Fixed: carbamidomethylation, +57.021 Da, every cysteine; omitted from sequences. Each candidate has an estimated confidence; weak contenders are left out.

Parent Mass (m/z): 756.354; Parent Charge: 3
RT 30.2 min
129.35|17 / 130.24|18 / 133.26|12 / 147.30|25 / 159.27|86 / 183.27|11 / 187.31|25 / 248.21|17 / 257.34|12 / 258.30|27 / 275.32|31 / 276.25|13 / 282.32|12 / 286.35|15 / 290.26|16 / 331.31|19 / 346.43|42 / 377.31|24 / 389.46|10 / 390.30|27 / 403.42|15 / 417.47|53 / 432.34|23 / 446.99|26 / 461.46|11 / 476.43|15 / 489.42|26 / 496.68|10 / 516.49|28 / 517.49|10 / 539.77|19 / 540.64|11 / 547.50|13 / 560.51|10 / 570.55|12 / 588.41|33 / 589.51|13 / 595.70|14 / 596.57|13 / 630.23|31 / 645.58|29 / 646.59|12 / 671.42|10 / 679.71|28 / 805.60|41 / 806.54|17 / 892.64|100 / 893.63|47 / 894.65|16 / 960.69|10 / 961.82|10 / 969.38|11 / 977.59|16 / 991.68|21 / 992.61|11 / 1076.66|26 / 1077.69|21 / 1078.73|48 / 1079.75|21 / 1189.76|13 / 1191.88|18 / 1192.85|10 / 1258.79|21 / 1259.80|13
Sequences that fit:
1) SGWTGVNCDVLSVSCEVAAQK (confidence 0.99)
Molecular formula: C94H151N27O34S2
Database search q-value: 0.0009
Protein: Neurogenic locus notch homolog protein 1 (Notch1, Q01705)
Observed mass: 2266.040 Da
Ions assigned: {"y1-H2O": 129.35, "y1-NH3": 130.24, "y1": 147.30, "W immonium": 159.27, "y2-H2O": 257.34, "y2-NH3": 258.30, "y2": 275.32, "b3": 331.31, "y3": 346.43, "y7^2+": 403.42, "y4": 417.47, "b4": 432.34, "y8^2+": 446.99, "b5": 489.42, "y9^2+": 496.68, "y5": 516.49, "y5 13C": 517.49, "a6": 560.51, "b6-H2O": 570.55, "b6": 588.41, "b6 13C": 589.51, "b11^2+": 595.70, "b12-H2O^2+": 630.23, "y6": 645.58, "y6 13C": 646.59, "b13-H2O^2+": 679.71, "y7": 805.60, "y7 13C": 806.54, "y8": 892.64, "y8 13C": 893.63, "y18^2+": 969.38, "b9": 977.59, "y9": 991.68, "y9 13C": 992.61, "b10": 1076.66, "b10 13C": 1077.69, "y10": 1078.73, "y10 13C": 1079.75, "b11": 1189.76, "y11": 1191.88, "y11 13C": 1192.85, "b12-H2O": 1258.79, "b12-H2O 13C": 1259.80}

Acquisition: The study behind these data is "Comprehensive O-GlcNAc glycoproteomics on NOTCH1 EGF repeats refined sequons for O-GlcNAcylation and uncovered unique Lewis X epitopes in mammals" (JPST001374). Organism of origin: Mus musculus. The study maps O-GlcNAc glycans on the EGF repeats of mouse NOTCH1 fragments expressed in HEK293T cells to refine the sequon for EOGT-dependent O-GlcNAcylation. Fragments were co-expressed with EOGT alone or together with the fucosyltransferases FUT1, FUT2 or FUT9 to test the fucosylation of O-GlcNAc glycans, such as Lewis X. Recorded for this sample: genotype: EOGT and FUT1 overexpression. Digestion was done with trypsin. The peptide ions were fragmented by HCD; the mass spectrometer was Orbitrap Fusion. MS2 resolution: low (0.5 m/z tolerance).